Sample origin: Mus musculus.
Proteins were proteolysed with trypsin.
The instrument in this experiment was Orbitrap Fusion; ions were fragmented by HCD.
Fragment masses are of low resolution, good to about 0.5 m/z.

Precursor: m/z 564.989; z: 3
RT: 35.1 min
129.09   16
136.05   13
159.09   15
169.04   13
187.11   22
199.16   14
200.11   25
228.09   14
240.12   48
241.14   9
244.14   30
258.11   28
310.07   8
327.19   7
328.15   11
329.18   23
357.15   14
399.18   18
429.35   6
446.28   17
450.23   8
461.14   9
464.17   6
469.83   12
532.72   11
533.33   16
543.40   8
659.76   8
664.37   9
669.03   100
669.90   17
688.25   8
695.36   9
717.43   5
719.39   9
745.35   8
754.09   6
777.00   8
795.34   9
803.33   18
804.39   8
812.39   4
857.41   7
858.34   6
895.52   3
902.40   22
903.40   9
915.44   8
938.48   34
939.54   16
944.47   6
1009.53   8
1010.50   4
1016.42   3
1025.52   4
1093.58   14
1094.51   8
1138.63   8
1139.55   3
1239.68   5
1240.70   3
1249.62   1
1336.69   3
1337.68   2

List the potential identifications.
VSAVPTEAPEVAKGIPK, 0.99

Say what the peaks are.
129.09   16 y1-H2O+
136.05   13 ?
159.09   15 a2+
169.04   13 b2-H2O+
187.11   22 b2+
199.16   14 ?
200.11   25 ?
228.09   14 ?
240.12   48 b3-H2O+
241.14   9 ?
244.14   30 y2+
258.11   28 b3+
310.07   8 ?
327.19   7 ?
328.15   11 ?
329.18   23 a4+
357.15   14 b4+ or y3+
399.18   18 ?
429.35   6 ?
446.28   17 y13+++
450.23   8 ?
461.14   9 ?
464.17   6 ?
469.83   12 y9++
532.72   11 ?
533.33   16 ?
543.40   8 ?
659.76   8 ?
664.37   9 ?
669.03   100 y13++ or b14++
669.90   17 ?
688.25   8 ?
695.36   9 y7-NH3+
717.43   5 ?
719.39   9 ?
745.35   8 ?
754.09   6 y15++
777.00   8 ?
795.34   9 ?
803.33   18 ?
804.39   8 ?
812.39   4 ?
857.41   7 ?
858.34   6 ?
895.52   3 ?
902.40   22 ?
903.40   9 ?
915.44   8 ?
938.48   34 y9+
939.54   16 y9+ isotope
944.47   6 ?
1009.53   8 y10+
1010.50   4 y10+ isotope
1016.42   3 ?
1025.52   4 ?
1093.58   14 ?
1094.51   8 ?
1138.63   8 y11+
1139.55   3 y11+ isotope
1239.68   5 y12+
1240.70   3 y12+ isotope
1249.62   1 ?
1336.69   3 ?
1337.68   2 ?

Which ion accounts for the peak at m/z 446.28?
Peak at m/z 446.28, assigned y13+++: the last 13 residues (PTEAPEVAKGIPK), charge 3+.